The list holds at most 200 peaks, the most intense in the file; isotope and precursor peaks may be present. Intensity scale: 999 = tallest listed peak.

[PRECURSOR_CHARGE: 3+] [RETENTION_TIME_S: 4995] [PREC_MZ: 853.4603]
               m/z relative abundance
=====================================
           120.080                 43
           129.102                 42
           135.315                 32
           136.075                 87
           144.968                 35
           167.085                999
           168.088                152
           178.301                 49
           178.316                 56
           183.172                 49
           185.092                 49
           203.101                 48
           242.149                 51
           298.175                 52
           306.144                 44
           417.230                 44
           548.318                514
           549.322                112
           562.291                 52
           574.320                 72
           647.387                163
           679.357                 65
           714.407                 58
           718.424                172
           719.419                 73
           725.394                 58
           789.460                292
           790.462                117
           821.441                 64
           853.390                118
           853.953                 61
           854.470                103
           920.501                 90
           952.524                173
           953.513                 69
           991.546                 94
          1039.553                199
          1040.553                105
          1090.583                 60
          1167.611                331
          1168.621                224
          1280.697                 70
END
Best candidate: TTLTYVAAVAVGMLGASYAAVPLYR 0.99
Modifications: none; Formula: C118H188N28O33S; Precursor error: -0.9 ppm; Intensity explained: 60%; Protein: Cytochrome c oxidase assembly protein COX11, mitochondrial (COX11, Q9Y6N1); Organism: Homo sapiens; Measured neutral mass: 2557.359 Da
Ion assignments:
548.318: y4
647.387: y5 +V
718.424: y6 +A
789.460: y7 +A
952.524: y8 +Y
1039.553: y9 +S
1167.611: y11 +GA
1280.697: y12 +L
203.101: b2 +TT
417.230: b4 +LT
679.357: b6 +YV
821.441: b8 +AA
920.501: b9 +V
991.546: b10 +A
185.092: b2-H2O
298.175: b3-H2O
562.291: b5-H2O
242.149: internal-VAA
306.144: internal-YAA
136.075: imm(Y)
549.322: y4 13C
790.462: y7 13C
1040.553: y9 13C
1168.621: y11 13C

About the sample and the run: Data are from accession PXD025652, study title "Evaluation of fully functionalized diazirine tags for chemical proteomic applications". The biological material was derived from Homo sapiens. Click to biotin-azide, streptavidin enrichment, on-bead trypsin digestion, TMT10 labeling, high-pH fractionation, nanoLC on Orbitrap Fusion Lumos with MS3 quantification. The protease here was trypsin. Fragmentation was carried out by HCD, with Orbitrap Fusion Lumos as the instrument.